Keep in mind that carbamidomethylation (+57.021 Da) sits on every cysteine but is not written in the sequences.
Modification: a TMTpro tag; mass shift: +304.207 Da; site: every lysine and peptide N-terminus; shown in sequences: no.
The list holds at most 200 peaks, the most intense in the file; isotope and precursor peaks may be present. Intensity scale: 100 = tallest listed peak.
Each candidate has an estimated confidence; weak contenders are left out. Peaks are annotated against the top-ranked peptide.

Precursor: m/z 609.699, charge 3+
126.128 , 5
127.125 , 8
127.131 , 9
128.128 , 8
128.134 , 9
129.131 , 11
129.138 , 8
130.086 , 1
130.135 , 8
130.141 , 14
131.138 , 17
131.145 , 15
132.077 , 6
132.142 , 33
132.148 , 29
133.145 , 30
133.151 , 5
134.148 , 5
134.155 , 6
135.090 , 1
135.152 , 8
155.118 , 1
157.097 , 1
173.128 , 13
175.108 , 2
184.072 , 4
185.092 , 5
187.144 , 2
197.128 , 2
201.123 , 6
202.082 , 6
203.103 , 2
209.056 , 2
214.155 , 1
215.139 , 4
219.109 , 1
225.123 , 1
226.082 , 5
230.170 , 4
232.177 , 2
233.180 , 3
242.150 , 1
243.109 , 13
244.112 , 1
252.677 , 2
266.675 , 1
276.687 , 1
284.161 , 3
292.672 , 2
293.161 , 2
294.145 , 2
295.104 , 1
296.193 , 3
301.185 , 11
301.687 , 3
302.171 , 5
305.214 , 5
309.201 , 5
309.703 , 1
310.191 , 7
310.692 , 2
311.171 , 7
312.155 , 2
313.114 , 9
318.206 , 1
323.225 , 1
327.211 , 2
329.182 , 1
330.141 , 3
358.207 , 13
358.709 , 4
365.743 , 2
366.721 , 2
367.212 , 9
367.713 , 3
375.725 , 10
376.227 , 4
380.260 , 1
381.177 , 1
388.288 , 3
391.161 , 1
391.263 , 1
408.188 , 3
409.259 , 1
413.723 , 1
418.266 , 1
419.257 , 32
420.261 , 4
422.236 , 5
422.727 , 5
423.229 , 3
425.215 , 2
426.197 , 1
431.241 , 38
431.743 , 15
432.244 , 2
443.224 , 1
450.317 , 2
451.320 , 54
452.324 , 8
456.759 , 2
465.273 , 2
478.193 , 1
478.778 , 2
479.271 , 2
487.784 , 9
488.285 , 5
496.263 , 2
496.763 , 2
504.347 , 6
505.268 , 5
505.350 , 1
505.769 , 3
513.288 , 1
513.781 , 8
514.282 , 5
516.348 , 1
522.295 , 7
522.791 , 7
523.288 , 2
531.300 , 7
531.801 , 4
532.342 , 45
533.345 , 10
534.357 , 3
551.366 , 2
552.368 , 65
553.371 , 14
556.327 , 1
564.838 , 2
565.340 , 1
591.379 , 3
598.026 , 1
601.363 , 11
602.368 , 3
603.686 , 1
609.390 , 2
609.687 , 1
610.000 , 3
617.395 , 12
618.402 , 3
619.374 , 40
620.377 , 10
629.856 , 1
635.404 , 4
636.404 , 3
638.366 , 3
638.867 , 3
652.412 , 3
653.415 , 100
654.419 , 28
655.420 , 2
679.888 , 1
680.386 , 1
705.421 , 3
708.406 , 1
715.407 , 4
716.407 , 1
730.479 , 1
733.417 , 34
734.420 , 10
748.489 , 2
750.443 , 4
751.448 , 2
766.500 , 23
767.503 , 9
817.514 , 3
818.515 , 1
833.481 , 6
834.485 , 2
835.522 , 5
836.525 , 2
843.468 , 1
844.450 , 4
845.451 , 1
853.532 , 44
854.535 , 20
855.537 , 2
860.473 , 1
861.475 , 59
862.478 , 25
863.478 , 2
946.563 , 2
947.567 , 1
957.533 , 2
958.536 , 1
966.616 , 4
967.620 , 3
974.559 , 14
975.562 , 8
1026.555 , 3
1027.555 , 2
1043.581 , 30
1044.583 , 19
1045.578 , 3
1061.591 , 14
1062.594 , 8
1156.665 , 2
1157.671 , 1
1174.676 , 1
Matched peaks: y1 (451.320), y2 (552.368), y2²⁺ (276.687), y3 (653.415), y3²⁺ (327.211), y4 (766.500), y5 (853.532), y6 (966.616), b1 (419.257), b2 (532.342), b3 (619.374), b4 (733.417), b5 (861.475), b6 (974.559), b7 (1061.591), b8 (1174.676), y2-H2O (534.357), y3-H2O (635.404), y3-H2O²⁺ (318.206), y4-H2O (748.489), y5-H2O (835.522), y5-H2O²⁺ (418.266), b3-H2O (601.363), b4-H2O (715.407), b5-H2O (843.468), b5-NH3 (844.450), b6-NH3 (957.533), b7-H2O (1043.581), b8-H2O (1156.665), a1 (391.263), a2 (504.347), a3 (591.379), a4 (705.421), a5 (833.481), a6 (946.563), int IS-CO (173.128), int TT-CO (175.108), int SN-H2O (184.072), int TT-H2O (185.092), int IT-CO (187.144), int IT-H2O (197.128), int IS (201.123), int SN (202.082), int TT (203.103), int QL-CO (214.155), int IT (215.139), int QL (242.150), int NQ (243.109), int SIT-H2O (284.161), int SIT (302.171), int QLS-H2O (311.171), int QLS (329.182), int SNQ (330.141), int ISNQ (443.224), whole tag (305.214), reporter ion (126.128), reporter ion (127.125), reporter ion (127.131), reporter ion (128.128), reporter ion (128.134), reporter ion (129.131), reporter ion (129.138), reporter ion (130.135), reporter ion (130.141), reporter ion (131.138), reporter ion (131.145), reporter ion (132.142), reporter ion (132.148), reporter ion (133.145), reporter ion (133.151), reporter ion (134.148), reporter ion (134.155), reporter ion (135.152), int NQ M+1 (244.112), b1 M+1 (420.261), y1 M+1 (452.324), a2 M+1 (505.350), b2 M+1 (533.345), y2 M+1 (553.371), b3-H2O M+1 (602.368), b3 M+1 (620.377), y3-H2O M+1 (636.404), y3 M+1 (654.419), y3 M+2 (655.420), b4-H2O M+1 (716.407), b4 M+1 (734.420), y4 M+1 (767.503), a5 M+1 (834.485), y5-H2O M+1 (836.525), b5-NH3 M+1 (845.451), y5 M+1 (854.535), y5 M+2 (855.537), b5 M+1 (862.478), b5 M+2 (863.478), a6 M+1 (947.567), b6-NH3 M+1 (958.536), y6 M+1 (967.620), b6 M+1 (975.562), b7-H2O M+1 (1044.583), b7-H2O M+2 (1045.578), b7 M+1 (1062.594), b8-H2O M+1 (1157.671)
Putative peptide: NISNQLSITTK
Confidence in the match: firm, 99%
Formula: C67[13C]14H141N17[15N]4O25
Calculated monoisotopic mass: 1826.0759 Da
Intensity explained: 76%
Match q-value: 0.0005
From protein: Secernin-3 (Scrn3, Q3TMH2)
Protein positions: 183-193

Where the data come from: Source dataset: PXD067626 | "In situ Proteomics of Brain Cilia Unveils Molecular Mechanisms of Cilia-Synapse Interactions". Sample: Mus musculus. Proteolysis: trypsin. Tandem mass spectra were obtained by HCD.